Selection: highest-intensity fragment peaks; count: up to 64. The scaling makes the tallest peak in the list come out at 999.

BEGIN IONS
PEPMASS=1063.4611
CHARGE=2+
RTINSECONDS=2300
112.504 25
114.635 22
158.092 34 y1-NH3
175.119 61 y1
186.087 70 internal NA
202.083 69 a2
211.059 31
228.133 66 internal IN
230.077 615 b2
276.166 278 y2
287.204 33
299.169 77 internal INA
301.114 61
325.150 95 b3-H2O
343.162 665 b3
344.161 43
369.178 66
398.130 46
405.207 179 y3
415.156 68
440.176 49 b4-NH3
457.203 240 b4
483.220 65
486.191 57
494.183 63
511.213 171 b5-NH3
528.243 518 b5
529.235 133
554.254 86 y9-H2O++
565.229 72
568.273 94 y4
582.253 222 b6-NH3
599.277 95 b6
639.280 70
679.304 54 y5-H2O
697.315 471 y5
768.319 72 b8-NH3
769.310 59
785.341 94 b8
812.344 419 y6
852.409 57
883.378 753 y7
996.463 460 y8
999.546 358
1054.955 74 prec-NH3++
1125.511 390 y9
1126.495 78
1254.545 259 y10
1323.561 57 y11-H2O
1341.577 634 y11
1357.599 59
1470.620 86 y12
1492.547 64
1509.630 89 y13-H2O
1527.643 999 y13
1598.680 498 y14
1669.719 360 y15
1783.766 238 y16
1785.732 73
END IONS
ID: NDINAAGESEELAN[+0.9840]EYETR
Match probability: 99%
Mods: deamidation on N14
Precursor error: -0.3 ppm
Explained intensity: 86%
Backbone bonds with an ion: 17 of 18
From protein: Transient receptor potential cation channel subfamily M member 8 (TRPM8, Q7Z2W7)
Species: Homo sapiens
Neutral mass: 2124.908 Da

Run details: Sample from Homo sapiens. Proteins were proteolysed with trypsin. Ions fragmented via HCD.